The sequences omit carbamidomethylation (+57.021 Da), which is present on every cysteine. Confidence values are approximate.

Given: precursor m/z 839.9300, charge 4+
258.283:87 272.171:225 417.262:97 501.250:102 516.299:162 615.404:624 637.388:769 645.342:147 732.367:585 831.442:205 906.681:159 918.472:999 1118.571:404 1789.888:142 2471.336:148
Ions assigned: {"y2": 272.171, "y4": 516.299, "y5": 645.342, "y6": 732.367, "y7": 831.442, "y8": 918.472, "y10": 1118.571}
Peptide: GGESSLELEAIAAVHELSFAVQSISVSEMLPR
Assignment confidence: 60%
Measured neutral mass: 3355.691 Da

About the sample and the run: The sample was prepared from Caenorhabditis elegans. Sample details: material: whole worms; extract: tryptic digest of worm lysate. enzyme=trypsin. Recorded on Q Exactive.